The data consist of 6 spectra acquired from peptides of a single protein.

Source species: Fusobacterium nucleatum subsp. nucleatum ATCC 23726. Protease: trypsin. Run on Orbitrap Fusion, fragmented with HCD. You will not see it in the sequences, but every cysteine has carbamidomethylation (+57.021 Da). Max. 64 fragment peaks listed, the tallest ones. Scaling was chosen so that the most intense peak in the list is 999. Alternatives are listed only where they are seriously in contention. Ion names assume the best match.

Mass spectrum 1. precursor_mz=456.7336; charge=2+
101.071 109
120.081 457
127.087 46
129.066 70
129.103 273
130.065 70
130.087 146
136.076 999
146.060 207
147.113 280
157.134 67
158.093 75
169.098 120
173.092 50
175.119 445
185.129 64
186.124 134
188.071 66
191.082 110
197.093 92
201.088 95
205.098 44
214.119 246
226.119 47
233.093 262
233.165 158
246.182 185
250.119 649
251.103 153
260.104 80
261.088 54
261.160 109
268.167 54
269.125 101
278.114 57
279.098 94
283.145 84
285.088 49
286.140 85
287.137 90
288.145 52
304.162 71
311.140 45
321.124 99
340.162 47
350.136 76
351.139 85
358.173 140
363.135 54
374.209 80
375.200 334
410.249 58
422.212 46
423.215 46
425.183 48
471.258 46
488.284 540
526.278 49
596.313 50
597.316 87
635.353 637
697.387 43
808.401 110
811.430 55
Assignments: 120.08 [imm. F]; 136.08 [imm. Y]; 157.13 [internal-LA-CO]; 158.09 [y_1-NH3]; 173.09 [internal-AE-CO]; 175.12 [y_1]; 185.13 [internal-LA]; 201.09 [internal-AE]; 233.17 [internal-FL-CO]; 250.12 [a_2]; 260.10 [b_2-H2O]; 261.09 [b_2-NH3]; 261.16 [internal-FL]; 278.11 [b_2]; 283.15 [internal-YF-CO]; 287.14 [y_2-NH3]; 304.16 [y_2]; 311.14 [internal-YF]; 358.17 [y_3-NH3]; 375.20 [y_3]; 425.18 [b_3]; 471.26 [y_4-NH3]; 488.28 [y_4]; 635.35 [y_5]
Match: NYFLAER
Confidence: 99%

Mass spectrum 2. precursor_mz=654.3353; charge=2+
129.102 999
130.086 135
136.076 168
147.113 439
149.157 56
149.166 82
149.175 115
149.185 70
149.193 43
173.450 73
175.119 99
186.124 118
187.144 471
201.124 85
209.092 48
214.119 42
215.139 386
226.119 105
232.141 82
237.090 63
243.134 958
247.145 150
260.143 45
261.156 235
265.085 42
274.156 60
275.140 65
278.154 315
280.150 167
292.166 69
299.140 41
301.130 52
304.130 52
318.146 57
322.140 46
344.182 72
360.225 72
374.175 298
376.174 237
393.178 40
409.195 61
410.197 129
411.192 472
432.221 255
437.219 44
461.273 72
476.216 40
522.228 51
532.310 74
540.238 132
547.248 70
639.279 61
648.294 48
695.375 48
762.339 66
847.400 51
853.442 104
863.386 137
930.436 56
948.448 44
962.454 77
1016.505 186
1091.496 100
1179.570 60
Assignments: 129.10 [y_1-H2O]; 130.09 [y_1-NH3]; 136.08 [imm. Y]; 147.11 [y_1]; 261.16 [y_2]; 274.16 [b_2-H2O]; 275.14 [b_2-NH3]; 292.17 [b_2]; 304.13 [internal-YGT-H2O]; 322.14 [internal-YGT]; 360.23 [y_3]; 393.18 [internal-GTYA]; 437.22 [b_3-H2O]; 461.27 [y_4]; 532.31 [y_5]; 695.38 [y_6]; 847.40 [b_7]; 853.44 [y_8]; 930.44 [b_8-H2O]; 948.45 [b_8]; 1016.51 [y_9]; 1179.57 [y_10]
Match: KYYGTYATVNK
Confidence: 99%

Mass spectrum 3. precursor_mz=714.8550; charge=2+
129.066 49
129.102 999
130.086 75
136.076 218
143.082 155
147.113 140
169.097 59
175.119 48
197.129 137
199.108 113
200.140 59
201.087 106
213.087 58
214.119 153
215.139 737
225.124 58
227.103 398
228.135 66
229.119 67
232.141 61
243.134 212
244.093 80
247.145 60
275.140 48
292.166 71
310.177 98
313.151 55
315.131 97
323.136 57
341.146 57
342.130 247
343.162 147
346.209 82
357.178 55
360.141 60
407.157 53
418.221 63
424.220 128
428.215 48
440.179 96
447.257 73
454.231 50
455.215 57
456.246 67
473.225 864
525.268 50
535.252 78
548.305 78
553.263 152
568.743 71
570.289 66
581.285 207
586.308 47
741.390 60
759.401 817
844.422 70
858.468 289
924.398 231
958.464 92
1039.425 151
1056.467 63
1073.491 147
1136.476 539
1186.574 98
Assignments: 129.10 [y_1-H2O]; 130.09 [y_1-NH3]; 136.08 [imm. Y]; 147.11 [y_1]; 215.14 [a_2]; 225.12 [b_2-H2O]; 243.13 [b_2]; 310.18 [y_2]; 343.16 [internal-IDN]; 407.16 [internal-YEN]; 424.22 [y_3]; 456.25 [internal-IIDN]; 535.25 [y_4-H2O]; 553.26 [y_4]; 844.42 [y_6]; 958.46 [y_7]; 1056.47 [y_8-NH3]; 1073.49 [y_8]; 1186.57 [y_9]
Match: EIIDNKYENYK
Confidence: 99%
Another precursor seems to contribute: YKPDNNDYWGR [z=2] - 175.12 [y_1]; 232.14 [y_2]; 292.17 [b_2]; 418.22 [y_3]; 581.29 [y_4]; 924.40 [y_7]; 1039.43 [y_8]; 1136.48 [y_9]

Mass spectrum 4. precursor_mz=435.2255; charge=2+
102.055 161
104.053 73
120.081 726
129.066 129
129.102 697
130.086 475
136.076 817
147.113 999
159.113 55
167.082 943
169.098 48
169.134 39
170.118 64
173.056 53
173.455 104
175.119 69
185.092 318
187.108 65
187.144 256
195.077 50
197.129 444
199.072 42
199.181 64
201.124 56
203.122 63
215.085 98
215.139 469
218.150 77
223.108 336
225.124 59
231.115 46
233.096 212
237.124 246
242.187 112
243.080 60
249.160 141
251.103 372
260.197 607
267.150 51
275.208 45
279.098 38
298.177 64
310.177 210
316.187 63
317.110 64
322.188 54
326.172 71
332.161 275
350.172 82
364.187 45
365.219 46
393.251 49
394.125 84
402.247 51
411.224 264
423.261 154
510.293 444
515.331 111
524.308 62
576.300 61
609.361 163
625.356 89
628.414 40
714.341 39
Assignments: 102.06 [a_1]; 104.05 [imm. M]; 129.10 [y_1-H2O]; 130.09 [y_1-NH3]; 136.08 [imm. Y]; 147.11 [y_1]; 233.10 [a_2]; 242.19 [y_2-H2O]; 243.08 [b_2-H2O]; 260.20 [y_2]; 332.16 [a_3]; 350.17 [internal-VSY]; 364.19 [internal-SYL]; 423.26 [y_3]; 510.29 [y_4]; 609.36 [y_5]
Match: EMVSYLK
Confidence: 99%

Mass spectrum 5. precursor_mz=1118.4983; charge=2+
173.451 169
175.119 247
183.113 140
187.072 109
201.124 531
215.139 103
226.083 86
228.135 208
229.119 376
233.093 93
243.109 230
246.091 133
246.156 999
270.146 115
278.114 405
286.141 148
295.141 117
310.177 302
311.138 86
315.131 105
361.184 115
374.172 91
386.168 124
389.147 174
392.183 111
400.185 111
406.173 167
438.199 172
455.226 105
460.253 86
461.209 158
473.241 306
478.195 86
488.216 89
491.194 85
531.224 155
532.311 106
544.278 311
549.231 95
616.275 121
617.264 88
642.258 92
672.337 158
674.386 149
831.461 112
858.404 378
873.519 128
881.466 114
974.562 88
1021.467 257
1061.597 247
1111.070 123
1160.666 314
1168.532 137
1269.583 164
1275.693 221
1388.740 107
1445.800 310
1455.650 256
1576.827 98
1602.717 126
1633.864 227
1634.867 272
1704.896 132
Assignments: 201.12 [a_2]; 229.12 [b_2]; 310.18 [y_2]; 315.13 [internal-GEQ]; 374.17 [b_3-H2O]; 386.17 [internal-GEQA]; 392.18 [b_3]; 406.17 [internal-YNQ]; 473.24 [y_3]; 478.20 [internal-YGEQ]; 488.22 [b_4-H2O]; 544.28 [y_4]; 616.28 [b_5-H2O]; 617.26 [b_5-NH3]; 672.34 [y_5]; 858.40 [y_7]; 1021.47 [y_8]; 1168.53 [y_9]; 1269.58 [y_10]; 1455.65 [y_12]; 1602.72 [y_13]
Match: EVYNQFGETFYGEQAYYK
Confidence: 99%

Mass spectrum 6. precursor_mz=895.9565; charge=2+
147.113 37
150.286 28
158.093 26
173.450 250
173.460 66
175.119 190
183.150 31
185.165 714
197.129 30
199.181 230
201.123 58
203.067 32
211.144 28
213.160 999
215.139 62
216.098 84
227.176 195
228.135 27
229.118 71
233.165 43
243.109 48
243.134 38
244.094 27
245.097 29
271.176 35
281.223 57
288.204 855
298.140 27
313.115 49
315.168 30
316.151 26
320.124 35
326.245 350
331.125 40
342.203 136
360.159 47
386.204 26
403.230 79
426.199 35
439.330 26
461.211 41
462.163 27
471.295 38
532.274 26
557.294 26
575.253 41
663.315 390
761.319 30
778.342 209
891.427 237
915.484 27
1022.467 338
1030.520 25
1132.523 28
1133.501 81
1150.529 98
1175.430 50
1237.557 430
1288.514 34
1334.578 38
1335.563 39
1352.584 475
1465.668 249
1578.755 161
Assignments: 158.09 [y_1-NH3]; 175.12 [y_1]; 185.17 [a_2]; 199.18 [internal-IL-CO]; 201.12 [internal-LD-CO]; 203.07 [internal-DS]; 213.16 [b_2]; 216.10 [internal-SQ]; 227.18 [internal-IL]; 229.12 [internal-LD]; 271.18 [y_2-NH3]; 288.20 [y_2]; 298.14 [internal-LDS-H2O]; 313.12 [internal-DSQ-H2O]; 316.15 [internal-LDS]; 326.25 [b_3]; 331.13 [internal-DSQ]; 342.20 [internal-LLD]; 360.16 [internal-MLD]; 386.20 [y_3-NH3]; 403.23 [y_3]; 439.33 [b_4]; 462.16 [internal-DSQM]; 532.27 [y_4]; 663.32 [y_5]; 761.32 [y_6-NH3]; 778.34 [y_6]; 891.43 [y_7]; 1022.47 [y_8]; 1132.52 [y_9-H2O]; 1133.50 [y_9-NH3]; 1150.53 [y_9]; 1237.56 [y_10]; 1334.58 [y_11-H2O]; 1335.56 [y_11-NH3]; 1352.58 [y_11]; 1465.67 [y_12]; 1578.76 [y_13]
Match: VILLDSQMLDMEDLR
Confidence: 99%

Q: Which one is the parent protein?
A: Tetratricopeptide repeat protein (HMPREF0397_1026, D5RCU1).

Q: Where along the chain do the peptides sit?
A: EIIDNKYENYK (152-162), EMVSYLK (198-204), VILLDSQMLDMEDLR (409-423), NYFLAER (549-555), EVYNQFGETFYGEQAYYK (639-656), KYYGTYATVNK (809-819).

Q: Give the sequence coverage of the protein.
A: Residue count: 69 covered of 936 total (7%).